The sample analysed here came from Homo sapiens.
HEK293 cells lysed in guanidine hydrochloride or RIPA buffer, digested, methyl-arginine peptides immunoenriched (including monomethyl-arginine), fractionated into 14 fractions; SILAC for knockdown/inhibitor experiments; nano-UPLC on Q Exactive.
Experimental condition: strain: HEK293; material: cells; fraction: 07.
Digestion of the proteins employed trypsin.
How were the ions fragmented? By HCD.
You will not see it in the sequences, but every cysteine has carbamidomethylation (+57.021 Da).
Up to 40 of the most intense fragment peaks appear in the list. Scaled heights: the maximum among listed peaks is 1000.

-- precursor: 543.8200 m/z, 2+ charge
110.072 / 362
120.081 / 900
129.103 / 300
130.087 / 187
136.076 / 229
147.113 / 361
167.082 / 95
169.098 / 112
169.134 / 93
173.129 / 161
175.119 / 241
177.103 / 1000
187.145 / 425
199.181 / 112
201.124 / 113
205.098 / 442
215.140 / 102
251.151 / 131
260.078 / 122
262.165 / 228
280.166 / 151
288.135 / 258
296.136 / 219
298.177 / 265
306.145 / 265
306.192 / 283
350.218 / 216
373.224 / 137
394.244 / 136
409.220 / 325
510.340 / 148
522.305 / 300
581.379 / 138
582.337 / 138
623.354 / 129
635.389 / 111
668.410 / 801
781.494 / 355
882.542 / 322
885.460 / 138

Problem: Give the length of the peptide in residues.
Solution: Its length is 10 residues.

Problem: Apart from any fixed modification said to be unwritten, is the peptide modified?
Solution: No reportable modification.

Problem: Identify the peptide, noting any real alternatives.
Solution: GFTLSAHLIK, probability 99%

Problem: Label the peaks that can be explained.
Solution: y1 (147.113), y4 (510.340), y5 (581.379), y6 (668.410), y7 (781.494), y8 (882.542), b2 (205.098), b3 (306.145), y1-H2O (129.103), y1-NH3 (130.087), b3-H2O (288.135), a2 (177.103), internal LS-CO (173.129), internal TL-CO (187.145), internal LS (201.124), internal TL (215.140), internal HL (251.151), internal SAH (296.136), internal LSAH (409.220), Imm-H (110.072), Imm-F (120.081)

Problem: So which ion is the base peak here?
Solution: m/z 177.103 is due to a2, that is, the first 2 residues (GF), charge 1+, minus CO.